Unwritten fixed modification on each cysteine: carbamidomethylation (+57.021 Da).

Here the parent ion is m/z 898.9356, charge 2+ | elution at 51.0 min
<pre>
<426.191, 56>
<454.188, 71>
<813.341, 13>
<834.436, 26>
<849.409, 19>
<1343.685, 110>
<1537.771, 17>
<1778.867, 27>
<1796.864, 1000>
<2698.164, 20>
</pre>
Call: VCGHPPVTDGMDTLGLK
How sure: 90%
Modified residues: only the fixed ones; Molecular formula: C76H125N21O25S2; Theoretical neutral mass: 1795.8597 Da; Error: -1.7 ppm; Matched intensity: 96%; Bonds covered: 4 of 16; Precursor neutral mass: 1795.857 Da; Order not fixed by the main ion series: G3-H4, P5-D9, G10-K17
Fragment matches: 426.191 = a(4), 454.188 = b(4), 834.436 = y(8), 849.409 = y(16)(2+), 1343.685 = y(13), 1537.771 = y(15), 1796.864 = parent

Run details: Peptides were produced with trypsin as the protease. Note that the instrument was timsTOF Pro.